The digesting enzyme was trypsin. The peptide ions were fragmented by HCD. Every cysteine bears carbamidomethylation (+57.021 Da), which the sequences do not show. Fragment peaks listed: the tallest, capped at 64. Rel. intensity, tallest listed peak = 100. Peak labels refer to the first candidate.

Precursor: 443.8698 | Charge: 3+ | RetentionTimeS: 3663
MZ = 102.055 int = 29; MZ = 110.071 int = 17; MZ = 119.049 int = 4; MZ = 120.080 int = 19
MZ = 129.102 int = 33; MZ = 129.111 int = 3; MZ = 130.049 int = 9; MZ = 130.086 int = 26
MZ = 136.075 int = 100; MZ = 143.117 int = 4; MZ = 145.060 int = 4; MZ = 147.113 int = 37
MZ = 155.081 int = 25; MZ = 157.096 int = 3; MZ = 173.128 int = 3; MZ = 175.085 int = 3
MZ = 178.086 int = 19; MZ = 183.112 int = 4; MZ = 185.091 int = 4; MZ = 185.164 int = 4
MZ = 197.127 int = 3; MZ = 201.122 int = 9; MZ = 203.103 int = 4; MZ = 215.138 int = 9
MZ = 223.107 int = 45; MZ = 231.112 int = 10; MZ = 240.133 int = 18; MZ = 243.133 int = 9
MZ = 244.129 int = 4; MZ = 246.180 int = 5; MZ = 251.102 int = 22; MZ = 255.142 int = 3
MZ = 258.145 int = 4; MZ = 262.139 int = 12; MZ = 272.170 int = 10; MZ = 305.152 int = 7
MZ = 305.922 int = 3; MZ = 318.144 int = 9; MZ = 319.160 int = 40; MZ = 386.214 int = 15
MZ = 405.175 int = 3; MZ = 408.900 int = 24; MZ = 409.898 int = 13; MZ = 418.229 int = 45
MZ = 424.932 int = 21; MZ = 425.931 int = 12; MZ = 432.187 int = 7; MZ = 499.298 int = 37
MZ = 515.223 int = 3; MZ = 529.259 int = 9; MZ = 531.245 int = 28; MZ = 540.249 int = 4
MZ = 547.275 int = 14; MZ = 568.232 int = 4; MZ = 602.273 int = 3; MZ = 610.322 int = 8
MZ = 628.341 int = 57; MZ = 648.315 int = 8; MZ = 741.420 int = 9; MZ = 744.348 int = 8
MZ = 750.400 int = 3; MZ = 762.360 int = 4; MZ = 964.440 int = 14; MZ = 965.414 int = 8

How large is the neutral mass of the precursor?
1328.588 Da [(m/z − 1.00728) × 3].

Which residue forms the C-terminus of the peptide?
Lysine (K)

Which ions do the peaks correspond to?
147.11 -> y(1), 262.14 -> y(2), 319.16 -> y(3), 418.23 -> y(4), 547.28 -> y(5), 648.32 -> y(6), 762.36 -> y(7), 540.25 -> y(10) 2+, 251.10 -> b(2), 405.18 -> b(4), 568.23 -> b(5), 129.10 -> y(1)-H2O, 130.09 -> y(1)-NH3, 244.13 -> y(2)-H2O, 529.26 -> y(5)-H2O, 744.35 -> y(7)-H2O, 964.44 -> y(9)-H2O, 965.41 -> y(9)-NH3, 531.25 -> y(10)-H2O 2+, 223.11 -> a(2), 155.08 -> internal-PG, 157.10 -> internal-VG, 185.09 -> internal-SP, 318.14 -> internal-PGY, 432.19 -> internal-PGYN, 102.06 -> imm(E), 136.08 -> imm(Y)

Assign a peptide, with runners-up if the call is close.
1) YSPGYNTEVGDK [high]

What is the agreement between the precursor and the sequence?
Error in ppm: -0.7 (calculated m/z 443.8701).

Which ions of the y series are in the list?
y1, y2, y3, y4, y5, y6, y7 and y10.